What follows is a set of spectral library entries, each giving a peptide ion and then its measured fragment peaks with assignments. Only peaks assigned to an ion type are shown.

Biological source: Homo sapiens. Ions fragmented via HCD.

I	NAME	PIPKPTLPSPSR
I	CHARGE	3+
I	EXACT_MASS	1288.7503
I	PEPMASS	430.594
854.478 : 52% (y8)
836.467 : 8% (y8-18)
757.426 : 3% (y7)
747.484 : 2% (b7)
656.378 : 8% (y6)
616.388 : 2% (b6-18)
543.292 : 81% (y5)
537.342 : 10% (internal PKPTL)
526.271 : 4% (y5-17)
525.281 : 10% (y5-18)
491.791 : 2% (y9(2+))
446.239 : 20% (y4)
440.291 : 3% (internal KPTL)
427.744 : 4% (y8(2+))
424.260 : 2% (internal PKPT)
359.206 : 32% (y3)
342.178 : 5% (y3-17)
341.194 : 2% (y3-18)
339.242 : 5% (internal IPK)
312.194 : 6% (internal PTL)
294.183 : 9% (internal PTL-18)
272.150 : 12% (y5(2+))
226.156 : 31% (internal PK)
211.145 : 22% (b2)
199.109 : 4% (internal PT)
185.093 : 9% (internal PS)
183.150 : 100% (a2)
181.098 : 9% (internal PT-18)
175.120 : 10% (y1)
171.114 : 3% (internal PT-28)
157.098 : 9% (internal PS-28)
END
Conf.: 99%

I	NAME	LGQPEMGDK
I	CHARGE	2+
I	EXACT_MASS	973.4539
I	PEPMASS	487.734
861.375 : 27% (y8)
844.348 : 6% (y8-17)
804.348 : 1% (y7)
787.330 : 8% (y7-17)
786.338 : 2% (y7-18)
676.295 : 100% (y6)
579.245 : 7% (y5)
561.234 : 4% (y5-18)
530.191 : 10% (internal PEMGD)
450.199 : 22% (y4)
393.675 : 15% (y7-18(2+))
338.651 : 4% (y6(2+))
319.160 : 13% (y3)
299.170 : 13% (b3)
271.175 : 5% (a3)
227.102 : 8% (internal PE)
209.092 : 2% (internal PE-18)
199.108 : 2% (internal PE-28)
186.087 : 6% (internal GQ)
171.112 : 13% (b2)
147.112 : 12% (y1)
143.117 : 4% (a2)
130.086 : 9% (y1-17)
129.102 : 13% (y1-18)
END
Conf.: 99%